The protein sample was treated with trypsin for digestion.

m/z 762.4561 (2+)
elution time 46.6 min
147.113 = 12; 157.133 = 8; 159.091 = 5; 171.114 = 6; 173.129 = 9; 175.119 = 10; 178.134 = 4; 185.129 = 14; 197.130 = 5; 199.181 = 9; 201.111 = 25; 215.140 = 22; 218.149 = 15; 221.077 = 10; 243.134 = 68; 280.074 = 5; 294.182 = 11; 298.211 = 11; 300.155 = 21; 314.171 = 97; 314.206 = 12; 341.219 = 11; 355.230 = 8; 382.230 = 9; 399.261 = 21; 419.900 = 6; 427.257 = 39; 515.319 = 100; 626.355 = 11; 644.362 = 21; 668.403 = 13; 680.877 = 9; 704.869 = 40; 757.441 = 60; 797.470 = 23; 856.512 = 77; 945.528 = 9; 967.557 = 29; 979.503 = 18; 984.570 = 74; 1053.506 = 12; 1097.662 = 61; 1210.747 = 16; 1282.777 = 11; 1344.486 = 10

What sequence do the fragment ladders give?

The neutral mass is 1522.898 Da for the 2+ precursor at m/z 762.4561.

y ions: C-terminus first, starting mass water plus a proton (19.018):
y1 147.113: +128.095 = K
y2 218.149: +71.036 = A
y? 515.319: +297.170 = a gap, not read here
y? 644.362: +129.043 = E
y? 757.441: +113.079 = L/I
y? 856.512: +99.071 = V
y? 984.570: +128.058 = Q
y? 1097.662: +113.092 = L/I
y? 1210.747: +113.085 = L/I
Step from the final y ion to the whole peptide (MH+): 313.16 = a gap, not read here

In the b series, reading runs from the N-terminus and begins at a proton (1.007):
b2 243.134: +242.127 = a gap consistent with E + L/I, or K + N
b3 314.171: +71.037 = A
b4 427.257: +113.086 = L/I
b6 668.403: +241.146 = a gap consistent with L/I + Q

Sequence with mass gaps: <gap 242.127>ALLQVLE<gap 297.170>AK. Read L as L or I.

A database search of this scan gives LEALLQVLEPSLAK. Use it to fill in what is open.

242.127: LE, 242.127 by calculation
297.170: PSL, 297.169 by calculation
The whole peptide comes to 1522.897 Da, against 1522.898 measured.

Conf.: 99%
Peak identities: y1 147.113, int. AL-CO 157.133, int. AL 185.129, a2 215.140, y2 218.149, b2 243.134, int. ALL 298.211, b3 314.171, y3-NH3 314.206, int. LQV 341.219, a4 399.261, b4 427.257, y5 515.319, y6-H2O 626.355, y6 644.362, b6 668.403, y7 757.441, y8 856.512, y9-NH3 967.557, y9 984.570, y10 1097.662, y11 1210.747